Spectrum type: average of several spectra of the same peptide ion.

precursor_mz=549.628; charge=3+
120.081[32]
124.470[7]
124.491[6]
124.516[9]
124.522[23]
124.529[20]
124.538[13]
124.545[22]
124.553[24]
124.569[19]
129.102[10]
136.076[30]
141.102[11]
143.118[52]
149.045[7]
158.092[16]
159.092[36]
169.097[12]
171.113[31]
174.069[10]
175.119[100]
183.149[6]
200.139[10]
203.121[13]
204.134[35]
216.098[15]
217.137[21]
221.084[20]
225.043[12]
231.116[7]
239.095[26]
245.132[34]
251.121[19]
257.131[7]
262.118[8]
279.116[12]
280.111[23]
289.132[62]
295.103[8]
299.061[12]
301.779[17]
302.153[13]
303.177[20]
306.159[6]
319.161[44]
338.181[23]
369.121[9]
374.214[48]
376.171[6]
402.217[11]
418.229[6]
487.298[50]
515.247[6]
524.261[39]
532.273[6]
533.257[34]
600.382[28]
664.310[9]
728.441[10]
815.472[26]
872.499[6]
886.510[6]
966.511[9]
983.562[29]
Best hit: AVMFSQPASQLLAGAR
How sure: secure, 99%
PTMs: none; Molecular formula: C72H119N21O21S; Theoretical neutral mass: 1645.8610 Da; From protein: TraK lipoprotein (traK, P41066); Location: 215-230; Order not fixed by the main ion series: A1-V2, F4-Q6, G14-A15
Fragment annotation:
mz,ion
120.081,imm F
143.118,a2+
158.092,y1-NH3+
171.113,b2+
175.119,y1+
302.153,b3+
303.177,y3+
374.214,y4+
487.298,y5+
600.382,y6+
664.310,b6+
728.441,y7+
815.472,y8+
886.510,y9+
983.562,y10+

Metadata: Source species: Escherichia coli. Dissociation method: HCD.